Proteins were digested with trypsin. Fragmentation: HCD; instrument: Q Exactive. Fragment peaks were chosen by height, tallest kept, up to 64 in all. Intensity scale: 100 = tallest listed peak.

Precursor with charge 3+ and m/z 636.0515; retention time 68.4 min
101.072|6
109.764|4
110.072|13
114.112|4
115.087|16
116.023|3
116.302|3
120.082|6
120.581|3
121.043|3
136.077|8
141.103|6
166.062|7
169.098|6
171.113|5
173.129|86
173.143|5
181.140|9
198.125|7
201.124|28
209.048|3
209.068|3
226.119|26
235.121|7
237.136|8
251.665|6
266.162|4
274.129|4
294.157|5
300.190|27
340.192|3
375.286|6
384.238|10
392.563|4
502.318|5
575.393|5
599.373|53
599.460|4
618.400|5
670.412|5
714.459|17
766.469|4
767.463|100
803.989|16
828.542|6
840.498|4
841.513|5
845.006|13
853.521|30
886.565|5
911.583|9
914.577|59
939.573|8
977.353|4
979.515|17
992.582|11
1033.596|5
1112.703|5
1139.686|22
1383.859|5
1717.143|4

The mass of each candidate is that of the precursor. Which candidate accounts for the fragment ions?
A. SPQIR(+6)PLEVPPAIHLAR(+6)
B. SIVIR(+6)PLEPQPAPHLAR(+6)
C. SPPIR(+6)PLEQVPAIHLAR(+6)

Choice B, SIVIR(+6)PLEPQPAPHLAR(+6).

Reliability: very strong, 99%
Identified fragments: 101.072: immonium Q, 110.072: immonium H, 141.103: internal PA-CO, 169.098: internal PA, 173.129: a2, 181.140: y1, 198.125: internal PQ-CO, 201.124: b2, 226.119: internal PQ, 235.121: internal PH, 251.665: y4++, 300.190: b3, 384.238: y7++, 502.318: y4, 575.393: b5, 599.373: y5, 670.412: y6, 767.463: y7, 803.989: y14++, 845.006: y15-NH3++, 853.521: y15++, 914.577: b8, 992.582: y9, 1139.686: b10